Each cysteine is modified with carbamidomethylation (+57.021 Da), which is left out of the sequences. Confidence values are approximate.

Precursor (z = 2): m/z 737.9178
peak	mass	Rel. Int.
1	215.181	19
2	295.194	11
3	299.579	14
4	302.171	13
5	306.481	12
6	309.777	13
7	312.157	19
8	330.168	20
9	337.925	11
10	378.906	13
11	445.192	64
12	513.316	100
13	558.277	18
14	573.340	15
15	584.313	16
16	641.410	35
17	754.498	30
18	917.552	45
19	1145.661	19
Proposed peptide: K[+72.0211]EDLYLKPIQR
Confidence: moderate, 75%
Neutral mass: 1473.821 Da
Peak identities:
a2 302.171
b2-H2O 312.157
b2 330.168
b3 445.192
y4 513.316
b4 558.277
y9++ 573.340
y5 641.410
y6 754.498
y7 917.552
y9 1145.661

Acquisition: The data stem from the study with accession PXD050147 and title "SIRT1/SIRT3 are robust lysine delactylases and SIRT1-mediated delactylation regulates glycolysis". The sample was obtained from Homo sapiens. The sample: strain: HepG2; material: cells; health: hepatoblastoma; genotype: SIRT1 knockout; extract: lysine lactylation peptide enrichment (pan anti-Kla). For digestion, trypsin was used. Instrument used: Q Exactive HF. Fragmentation used: HCD.